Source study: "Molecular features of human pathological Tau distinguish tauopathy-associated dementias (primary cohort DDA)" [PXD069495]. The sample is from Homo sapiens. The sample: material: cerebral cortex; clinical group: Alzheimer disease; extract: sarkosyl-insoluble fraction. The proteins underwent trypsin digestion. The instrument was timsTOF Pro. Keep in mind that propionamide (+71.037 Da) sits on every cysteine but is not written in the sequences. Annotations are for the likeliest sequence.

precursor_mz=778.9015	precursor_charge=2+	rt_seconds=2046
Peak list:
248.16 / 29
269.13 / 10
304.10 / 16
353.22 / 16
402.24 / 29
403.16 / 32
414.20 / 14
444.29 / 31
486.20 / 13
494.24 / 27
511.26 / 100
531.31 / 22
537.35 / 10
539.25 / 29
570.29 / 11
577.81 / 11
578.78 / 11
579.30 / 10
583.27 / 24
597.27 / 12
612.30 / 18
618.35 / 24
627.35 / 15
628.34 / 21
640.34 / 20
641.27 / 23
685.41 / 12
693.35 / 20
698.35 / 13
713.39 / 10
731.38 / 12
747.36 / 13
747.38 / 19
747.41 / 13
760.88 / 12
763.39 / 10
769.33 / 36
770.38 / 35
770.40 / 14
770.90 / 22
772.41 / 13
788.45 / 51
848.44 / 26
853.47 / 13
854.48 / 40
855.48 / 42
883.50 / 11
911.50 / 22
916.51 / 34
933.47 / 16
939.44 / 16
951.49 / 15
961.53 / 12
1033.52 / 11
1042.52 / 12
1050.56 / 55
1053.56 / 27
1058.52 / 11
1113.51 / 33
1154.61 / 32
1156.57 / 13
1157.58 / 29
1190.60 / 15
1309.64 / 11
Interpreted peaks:
- 248.16: y2
- 444.29: y4
- 531.31: y5
- 618.35: y6
- 788.45: y8
- 916.51: y9
- 1053.56: y10
- 1154.61: y11
- 577.81: y11²⁺
- 627.35: y12²⁺
- 304.10: b2
- 403.16: b3
- 641.27: b5
- 769.33: b6
- 939.44: b8
- 1113.51: b10
- 1309.64: b12
- 486.20: b4-H2O
- 597.27: b11-NH3²⁺
- 770.38: precursor-NH3²⁺
Putative IDs: {"CEVTHQGLSSPVTK": "firm, 99%"}
Molecular formula: C65H109N19O23S
Calculated mass: 1555.7664 Da
Mass error: +14.1 ppm
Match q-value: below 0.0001
Measured neutral mass: 1555.788 Da
Stretches of unproven order: C1-E2, G7-L8, P11-V12, T13-K14